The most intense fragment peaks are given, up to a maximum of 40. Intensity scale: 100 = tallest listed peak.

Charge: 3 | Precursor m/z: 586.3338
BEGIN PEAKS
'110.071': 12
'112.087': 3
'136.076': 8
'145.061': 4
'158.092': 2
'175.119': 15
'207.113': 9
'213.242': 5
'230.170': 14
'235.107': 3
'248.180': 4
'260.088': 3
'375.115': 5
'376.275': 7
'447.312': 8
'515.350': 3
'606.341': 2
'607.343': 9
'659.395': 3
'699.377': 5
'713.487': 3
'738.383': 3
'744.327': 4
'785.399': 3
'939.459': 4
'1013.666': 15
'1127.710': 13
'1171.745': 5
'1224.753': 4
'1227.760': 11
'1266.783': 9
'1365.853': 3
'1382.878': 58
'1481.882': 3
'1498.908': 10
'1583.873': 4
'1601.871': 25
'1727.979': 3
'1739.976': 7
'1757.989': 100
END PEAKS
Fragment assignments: {"175.119": "y1", "1013.666": "y7", "1127.710": "y8", "1382.878": "y10", "145.061": "b2", "260.088": "b3", "375.115": "b4", "744.327": "b7", "158.092": "y1-NH3", "515.350": "y2-NH3", "713.487": "y4-NH3", "1266.783": "y9-NH3", "1365.853": "y10-NH3", "112.087": "imm. R-NH3", "230.170": "cleaved tag"}
Interpretation: SGDDVRNPSVVVK[TMT6plex]R
Confidence: 90%
Elemental formula: C71[13C]4H130N23[15N]O24
Calculated mass: 1755.9794 Da
Precursor error: +0.1 ppm
Share of listed intensity explained: 38%
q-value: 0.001
Organism: Homo sapiens

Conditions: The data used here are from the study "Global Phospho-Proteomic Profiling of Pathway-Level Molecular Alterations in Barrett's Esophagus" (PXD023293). Sample: Homo sapiens. Experimental condition: material: esophageal biopsy; multiplexed: Barrett's esophagus, paired adjacent normal and non-Barrett's control biopsies. Enzyme: trypsin. Data were collected on Q Exactive HF-X. The peak lists were processed by MaxQuant, which moves fragments of known charge to their 1+ m/z.